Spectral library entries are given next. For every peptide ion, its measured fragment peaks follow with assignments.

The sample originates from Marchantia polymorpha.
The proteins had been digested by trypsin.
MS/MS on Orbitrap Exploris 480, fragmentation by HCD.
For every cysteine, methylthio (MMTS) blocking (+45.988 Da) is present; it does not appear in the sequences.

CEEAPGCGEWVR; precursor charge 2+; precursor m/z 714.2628
m/z 120.081 (19)
m/z 122.009 (6) a1
m/z 129.066 (3)
m/z 129.102 (5)
m/z 130.065 (4)
m/z 136.076 (12)
m/z 146.060 (49)
m/z 147.113 (3)
m/z 155.081 (8)
m/z 158.060 (7)
m/z 159.091 (9) Imm-W
m/z 169.133 (4)
m/z 171.113 (4)
m/z 173.092 (3)
m/z 173.128 (7)
m/z 175.086 (10)
m/z 175.119 (9) y1
m/z 183.113 (3)
m/z 187.107 (3)
m/z 187.144 (2)
m/z 196.144 (5)
m/z 197.128 (8)
m/z 199.108 (3)
m/z 201.087 (4)
m/z 201.123 (7)
m/z 202.050 (3)
m/z 202.082 (4)
m/z 203.048 (5)
m/z 214.155 (17)
m/z 219.076 (14)
m/z 224.139 (3)
m/z 233.041 (3)
m/z 235.071 (16)
m/z 235.107 (3)
m/z 237.087 (35)
m/z 242.150 (6)
m/z 246.123 (11)
m/z 251.051 (28) a2
m/z 254.149 (3)
m/z 258.144 (5)
m/z 262.020 (4)
m/z 268.129 (5)
m/z 274.187 (3) y2
m/z 276.155 (5)
m/z 279.046 (45) b2
m/z 283.140 (8)
m/z 286.139 (4)
m/z 290.113 (8)
m/z 308.124 (13)
m/z 326.171 (4)
m/z 330.129 (2) int EEA
m/z 334.175 (3)
m/z 346.175 (5)
m/z 354.140 (2)
m/z 364.186 (4)
m/z 372.151 (4)
m/z 393.213 (3)
m/z 405.211 (4)
m/z 408.089 (23) b3
m/z 415.196 (5) int EWV
m/z 418.208 (2)
m/z 420.197 (3)
m/z 429.204 (2)
m/z 433.208 (7)
m/z 435.222 (2)
m/z 446.203 (3)
m/z 459.183 (3)
m/z 460.268 (5) y3
m/z 464.258 (3)
m/z 472.276 (27)
m/z 475.204 (20) y8++
m/z 490.142 (4) int PGCGE
m/z 492.233 (2)
m/z 504.281 (4)
m/z 515.222 (4)
m/z 532.277 (5)
m/z 533.233 (3)
m/z 554.257 (3)
m/z 592.319 (5)
m/z 603.318 (4)
m/z 628.302 (2)
m/z 642.384 (3)
m/z 646.331 (7) y5
m/z 663.333 (2)
m/z 726.343 (7)
m/z 743.428 (4)
m/z 765.374 (4)
m/z 795.325 (7) y6
m/z 839.390 (4)
m/z 852.348 (21) y7
m/z 857.400 (5)
m/z 929.507 (5)
m/z 932.372 (5) y8-NH3
m/z 949.400 (100) y8
m/z 1000.547 (3)
m/z 1004.464 (2)
m/z 1020.437 (15) y9
m/z 1087.581 (5)
m/z 1149.479 (10) y10
m/z 1186.649 (4)
Probability: 99%